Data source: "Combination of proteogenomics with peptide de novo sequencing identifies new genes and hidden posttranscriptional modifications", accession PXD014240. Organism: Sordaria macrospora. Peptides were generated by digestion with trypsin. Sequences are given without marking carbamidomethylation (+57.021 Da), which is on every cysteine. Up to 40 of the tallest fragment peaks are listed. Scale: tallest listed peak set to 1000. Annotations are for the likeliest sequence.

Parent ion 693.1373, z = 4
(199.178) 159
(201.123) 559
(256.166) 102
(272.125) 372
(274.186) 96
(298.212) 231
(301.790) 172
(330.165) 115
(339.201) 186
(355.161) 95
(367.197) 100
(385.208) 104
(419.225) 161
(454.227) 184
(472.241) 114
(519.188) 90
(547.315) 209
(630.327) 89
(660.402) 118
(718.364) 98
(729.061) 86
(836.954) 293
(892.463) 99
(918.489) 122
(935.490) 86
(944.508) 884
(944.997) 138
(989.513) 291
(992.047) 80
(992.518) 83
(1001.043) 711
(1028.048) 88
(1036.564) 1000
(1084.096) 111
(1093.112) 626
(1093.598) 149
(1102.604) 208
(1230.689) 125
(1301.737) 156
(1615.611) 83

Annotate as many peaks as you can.
b2: 201.123
internal AAI: 256.166
internal EAA: 272.125
internal AIL: 298.212
b3: 330.165
internal EAAI: 385.208
y4: 419.225
b5-H2O: 454.227
b5: 472.241
y5: 547.315
y6: 660.402
y20 3+: 729.061
y15 2+: 836.954
y16-NH3 2+: 892.463
y8: 918.489
y17-H2O 2+: 935.490
y17 2+: 944.508
y9: 989.513
y18-H2O 2+: 992.047
y18-NH3 2+: 992.518
y18 2+: 1001.043
y19-NH3 2+: 1028.048
y19 2+: 1036.564
y20-H2O 2+: 1084.096
y20 2+: 1093.112
y10: 1102.604
y11: 1230.689
y12: 1301.737

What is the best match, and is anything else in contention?
TVEAAILALSQEELAKLAEELKTNGK (0.99)

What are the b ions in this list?
b2, b3 and b5.